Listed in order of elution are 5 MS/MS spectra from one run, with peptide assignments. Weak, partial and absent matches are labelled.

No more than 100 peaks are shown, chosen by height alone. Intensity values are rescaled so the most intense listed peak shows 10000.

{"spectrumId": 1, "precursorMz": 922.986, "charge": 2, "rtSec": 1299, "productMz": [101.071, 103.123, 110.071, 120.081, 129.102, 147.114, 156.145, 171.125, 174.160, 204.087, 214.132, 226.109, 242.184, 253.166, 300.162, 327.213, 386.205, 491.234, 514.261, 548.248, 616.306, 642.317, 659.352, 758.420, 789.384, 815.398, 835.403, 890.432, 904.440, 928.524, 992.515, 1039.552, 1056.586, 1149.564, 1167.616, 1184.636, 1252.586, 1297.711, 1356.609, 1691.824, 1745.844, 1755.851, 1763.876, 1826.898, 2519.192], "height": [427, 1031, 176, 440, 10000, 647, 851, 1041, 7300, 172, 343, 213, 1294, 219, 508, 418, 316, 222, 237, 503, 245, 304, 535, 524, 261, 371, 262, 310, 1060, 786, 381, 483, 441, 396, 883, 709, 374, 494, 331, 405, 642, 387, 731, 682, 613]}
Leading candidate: FSQNAIQQGLVQQQQK
Reliability: 90%
Modified residues: none; Theoretical neutral mass: 1843.9541 Da
Peaks accounted for: 147.114 [y(1)], 659.352 [y(5)], 758.420 [y(6)], 928.524 [y(8)], 1056.586 [y(9)], 1184.636 [y(10)], 1297.711 [y(11)], 548.248 [b(5)], 789.384 [b(7)], 129.102 [y(1)-18], 386.205 [y(3)-17], 514.261 [y(4)-17], 642.317 [y(5)-17], 1039.552 [y(9)-17], 1167.616 [y(10)-17], 101.071 [imm. Q], 120.081 [imm. F]

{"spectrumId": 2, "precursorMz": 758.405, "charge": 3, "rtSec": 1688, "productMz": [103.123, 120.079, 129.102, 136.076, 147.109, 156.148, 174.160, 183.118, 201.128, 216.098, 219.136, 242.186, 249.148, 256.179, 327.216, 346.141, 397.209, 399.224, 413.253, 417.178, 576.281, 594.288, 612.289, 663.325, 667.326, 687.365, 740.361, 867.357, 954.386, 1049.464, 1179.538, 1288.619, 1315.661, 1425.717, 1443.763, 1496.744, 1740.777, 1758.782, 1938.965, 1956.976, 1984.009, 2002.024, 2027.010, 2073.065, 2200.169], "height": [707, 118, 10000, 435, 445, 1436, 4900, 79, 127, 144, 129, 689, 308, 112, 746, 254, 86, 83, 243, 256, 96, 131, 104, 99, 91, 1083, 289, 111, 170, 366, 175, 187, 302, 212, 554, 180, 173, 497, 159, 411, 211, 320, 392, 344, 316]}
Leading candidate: unknown

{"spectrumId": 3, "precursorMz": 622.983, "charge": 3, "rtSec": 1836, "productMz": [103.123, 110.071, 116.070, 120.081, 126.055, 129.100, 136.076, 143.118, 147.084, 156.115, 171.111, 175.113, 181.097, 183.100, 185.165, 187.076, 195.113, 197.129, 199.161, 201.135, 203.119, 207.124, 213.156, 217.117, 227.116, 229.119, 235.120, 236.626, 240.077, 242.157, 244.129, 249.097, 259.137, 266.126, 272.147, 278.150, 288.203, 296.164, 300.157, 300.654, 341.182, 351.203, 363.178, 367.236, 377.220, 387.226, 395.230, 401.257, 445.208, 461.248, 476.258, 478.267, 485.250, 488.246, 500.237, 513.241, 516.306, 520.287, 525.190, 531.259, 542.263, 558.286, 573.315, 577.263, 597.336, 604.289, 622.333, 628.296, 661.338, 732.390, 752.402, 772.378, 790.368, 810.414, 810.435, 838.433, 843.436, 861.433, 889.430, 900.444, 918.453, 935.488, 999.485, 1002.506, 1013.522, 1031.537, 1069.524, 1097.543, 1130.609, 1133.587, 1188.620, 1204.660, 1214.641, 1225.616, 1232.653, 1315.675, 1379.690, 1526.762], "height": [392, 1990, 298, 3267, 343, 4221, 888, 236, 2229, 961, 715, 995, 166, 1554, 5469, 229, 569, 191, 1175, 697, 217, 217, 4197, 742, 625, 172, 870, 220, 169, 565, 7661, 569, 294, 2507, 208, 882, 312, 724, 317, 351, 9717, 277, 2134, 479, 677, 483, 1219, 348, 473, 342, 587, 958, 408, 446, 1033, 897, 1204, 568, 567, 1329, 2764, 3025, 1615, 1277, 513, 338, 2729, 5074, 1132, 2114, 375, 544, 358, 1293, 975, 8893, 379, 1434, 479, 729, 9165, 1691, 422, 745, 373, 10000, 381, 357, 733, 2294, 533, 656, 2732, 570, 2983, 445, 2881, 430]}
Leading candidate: no reliable match

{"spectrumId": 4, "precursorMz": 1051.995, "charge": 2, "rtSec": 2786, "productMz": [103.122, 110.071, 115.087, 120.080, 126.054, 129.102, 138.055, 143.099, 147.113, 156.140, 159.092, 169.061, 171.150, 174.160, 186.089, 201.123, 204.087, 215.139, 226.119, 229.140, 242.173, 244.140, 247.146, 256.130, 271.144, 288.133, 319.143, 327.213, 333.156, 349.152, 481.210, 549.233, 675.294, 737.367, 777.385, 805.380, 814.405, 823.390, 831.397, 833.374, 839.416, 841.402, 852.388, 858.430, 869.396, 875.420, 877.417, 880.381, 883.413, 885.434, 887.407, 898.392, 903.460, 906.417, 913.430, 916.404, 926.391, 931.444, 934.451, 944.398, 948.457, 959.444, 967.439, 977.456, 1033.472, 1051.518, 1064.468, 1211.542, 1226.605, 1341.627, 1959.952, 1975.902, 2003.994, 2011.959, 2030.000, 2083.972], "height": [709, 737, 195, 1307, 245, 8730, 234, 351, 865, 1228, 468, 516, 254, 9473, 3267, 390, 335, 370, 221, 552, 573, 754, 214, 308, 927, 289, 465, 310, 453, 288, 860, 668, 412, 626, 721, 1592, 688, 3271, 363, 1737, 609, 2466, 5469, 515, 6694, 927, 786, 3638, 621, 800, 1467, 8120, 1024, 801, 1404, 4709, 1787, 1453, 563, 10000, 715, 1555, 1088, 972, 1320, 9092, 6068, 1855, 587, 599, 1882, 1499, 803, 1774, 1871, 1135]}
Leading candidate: no confident match

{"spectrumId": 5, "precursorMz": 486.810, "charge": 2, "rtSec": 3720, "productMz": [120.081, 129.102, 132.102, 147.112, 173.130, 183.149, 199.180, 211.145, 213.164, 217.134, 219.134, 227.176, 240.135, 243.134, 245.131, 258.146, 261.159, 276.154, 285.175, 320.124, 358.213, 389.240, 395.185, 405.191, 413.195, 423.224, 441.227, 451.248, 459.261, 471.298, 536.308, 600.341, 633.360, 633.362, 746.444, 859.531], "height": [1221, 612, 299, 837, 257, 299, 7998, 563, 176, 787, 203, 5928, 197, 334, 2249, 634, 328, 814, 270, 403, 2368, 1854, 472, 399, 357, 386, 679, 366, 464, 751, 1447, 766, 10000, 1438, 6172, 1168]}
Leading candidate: LLLPFLEK
Reliability: 99%
Modified residues: none; Theoretical neutral mass: 971.6056 Da
Peaks accounted for: 147.112 [y(1)], 276.154 [y(2)], 389.240 [y(3)], 536.308 [y(4)], 633.360 [y(5)], 746.444 [y(6)], 859.531 [y(7)], 227.176 [b(2)], 129.102 [y(1)-18], 258.146 [y(2)-18], 199.180 [a(2)], 183.149 [LP-28 internal], 211.145 [LP internal], 217.134 [PF-28 internal], 243.134 [LE internal], 245.131 [PF internal], 261.159 [FL internal], 358.213 [LPF internal], 471.298 [LLPF internal], 120.081 [imm. F]

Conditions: Enzyme used for proteolysis: trypsin.